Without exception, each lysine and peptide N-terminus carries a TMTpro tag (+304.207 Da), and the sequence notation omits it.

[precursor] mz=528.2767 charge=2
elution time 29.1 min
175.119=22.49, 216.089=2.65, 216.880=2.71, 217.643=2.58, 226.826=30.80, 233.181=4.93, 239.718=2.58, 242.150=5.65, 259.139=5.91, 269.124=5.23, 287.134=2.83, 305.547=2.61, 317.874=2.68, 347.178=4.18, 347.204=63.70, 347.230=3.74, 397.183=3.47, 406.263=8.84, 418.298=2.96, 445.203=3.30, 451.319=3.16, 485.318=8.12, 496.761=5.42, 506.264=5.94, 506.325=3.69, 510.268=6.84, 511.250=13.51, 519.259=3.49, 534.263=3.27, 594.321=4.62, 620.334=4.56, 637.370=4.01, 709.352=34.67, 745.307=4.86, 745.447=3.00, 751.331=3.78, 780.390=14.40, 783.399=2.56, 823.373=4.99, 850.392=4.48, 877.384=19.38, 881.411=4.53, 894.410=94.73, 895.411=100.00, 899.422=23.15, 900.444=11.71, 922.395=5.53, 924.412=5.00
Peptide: TMGDATR
Posterior probability: 95%
Also possible: none in contention
Molecular formula: C36[13C]7H75N11[15N]2O15S | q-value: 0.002 | Observed mass: 1054.539 Da | Stretches of unproven order: none
Labelled peaks: {"y(1)": 175.119, "y(2)-NH3": 259.139, "y(3)": 347.204, "b(1)": 406.263, "y(4)-NH3": 445.203, "y(5)": 519.259, "b(3)": 594.321, "b(4)": 709.352, "b(5)": 780.390}

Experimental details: Protease used: trypsin. Source instrument: Orbitrap Fusion Lumos.